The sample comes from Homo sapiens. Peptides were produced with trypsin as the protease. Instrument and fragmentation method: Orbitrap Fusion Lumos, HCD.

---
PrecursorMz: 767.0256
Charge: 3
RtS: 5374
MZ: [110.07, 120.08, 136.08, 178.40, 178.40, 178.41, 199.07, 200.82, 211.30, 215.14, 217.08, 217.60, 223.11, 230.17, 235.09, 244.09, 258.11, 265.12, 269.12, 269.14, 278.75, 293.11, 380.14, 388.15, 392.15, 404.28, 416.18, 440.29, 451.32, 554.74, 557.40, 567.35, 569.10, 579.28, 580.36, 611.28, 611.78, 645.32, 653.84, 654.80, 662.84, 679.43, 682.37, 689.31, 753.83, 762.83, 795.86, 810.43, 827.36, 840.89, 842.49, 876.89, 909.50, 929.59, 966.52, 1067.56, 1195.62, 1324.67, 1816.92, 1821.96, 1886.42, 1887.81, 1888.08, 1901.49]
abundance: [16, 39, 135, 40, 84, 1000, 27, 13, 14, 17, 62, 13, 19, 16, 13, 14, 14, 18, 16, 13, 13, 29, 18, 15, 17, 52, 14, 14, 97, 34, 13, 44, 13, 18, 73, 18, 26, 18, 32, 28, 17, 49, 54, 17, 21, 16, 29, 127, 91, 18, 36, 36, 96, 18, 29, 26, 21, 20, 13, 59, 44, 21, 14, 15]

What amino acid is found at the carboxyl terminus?
Serine [S].

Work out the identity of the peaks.
235.09 y2 +ES; 404.28 b1 +[TMTpro]-V; 567.35 b2 +Y; 682.37 b3 +D; 810.43 b4 +Q; 909.50 b5 +V; 966.52 b6 +G; 1067.56 b7 +T; 1195.62 b8 +Q; 1324.67 b9 +E; 217.08 y2-H2O; 380.14 y3-H2O; 392.15 FED internal; 416.18 GTQE internal; 120.08 imm F; 136.08 imm Y

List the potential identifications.
[TMTpro]-VYDQVGTQEFEDVSYES (almost certain)

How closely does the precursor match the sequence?
The calculated value is m/z 767.0240, and the resulting error is +2.1 ppm.